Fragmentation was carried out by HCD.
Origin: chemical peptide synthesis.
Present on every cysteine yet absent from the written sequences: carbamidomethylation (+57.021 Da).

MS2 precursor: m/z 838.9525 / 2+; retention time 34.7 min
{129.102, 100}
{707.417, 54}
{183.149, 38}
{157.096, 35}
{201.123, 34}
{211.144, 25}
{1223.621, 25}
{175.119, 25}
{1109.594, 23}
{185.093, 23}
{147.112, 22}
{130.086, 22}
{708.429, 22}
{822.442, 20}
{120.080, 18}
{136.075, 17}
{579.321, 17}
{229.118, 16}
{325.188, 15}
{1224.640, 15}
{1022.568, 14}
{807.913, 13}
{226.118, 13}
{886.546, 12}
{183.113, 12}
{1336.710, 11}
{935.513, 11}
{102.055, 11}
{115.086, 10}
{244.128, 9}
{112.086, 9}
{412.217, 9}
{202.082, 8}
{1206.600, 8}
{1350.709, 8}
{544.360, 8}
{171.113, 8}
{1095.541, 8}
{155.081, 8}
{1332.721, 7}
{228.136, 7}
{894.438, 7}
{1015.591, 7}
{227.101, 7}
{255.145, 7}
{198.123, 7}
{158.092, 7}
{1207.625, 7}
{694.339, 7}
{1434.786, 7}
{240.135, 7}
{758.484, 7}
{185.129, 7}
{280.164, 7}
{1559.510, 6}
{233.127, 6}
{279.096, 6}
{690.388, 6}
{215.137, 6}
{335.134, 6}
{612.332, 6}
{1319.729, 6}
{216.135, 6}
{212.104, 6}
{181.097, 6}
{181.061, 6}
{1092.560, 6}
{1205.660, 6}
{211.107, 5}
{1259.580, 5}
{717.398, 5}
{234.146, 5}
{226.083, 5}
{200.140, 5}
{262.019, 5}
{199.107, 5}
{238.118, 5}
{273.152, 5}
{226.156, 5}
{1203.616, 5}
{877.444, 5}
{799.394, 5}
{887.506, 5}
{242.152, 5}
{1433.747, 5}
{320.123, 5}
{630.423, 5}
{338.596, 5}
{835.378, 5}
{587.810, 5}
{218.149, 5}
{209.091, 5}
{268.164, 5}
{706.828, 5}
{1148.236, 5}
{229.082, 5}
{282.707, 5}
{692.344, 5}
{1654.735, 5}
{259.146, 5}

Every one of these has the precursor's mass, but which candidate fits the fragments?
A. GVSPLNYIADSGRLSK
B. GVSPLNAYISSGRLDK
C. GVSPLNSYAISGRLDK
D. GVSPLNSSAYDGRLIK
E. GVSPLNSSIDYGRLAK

E, namely GVSPLNSSIDYGRLAK.

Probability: 0.99
Fragment ions:
imm R-NH3	112.09
a2	129.10
y1-NH3	130.09
imm Y	136.08
y1	147.11
b2	157.10
PL-CO internal	183.15
SP internal	185.09
LA internal	185.13
y2-H2O	200.14
y2-NH3	201.12
NS internal	202.08
PL internal	211.14
a3	216.14
y2	218.15
b3-H2O	226.12
LN internal	228.14
ID internal	229.12
b3	244.13
DY internal	279.10
PLN internal	325.19
SPLN internal	412.22
y5	544.36
y11²⁺	612.33
y6-NH3	690.39
y6	707.42
y13²⁺	717.40
y7	822.44
y8	935.51
y9	1022.57
y10-NH3	1092.56
y10	1109.59
y11-NH3	1206.60
y11	1223.62
y12	1336.71
y13	1433.75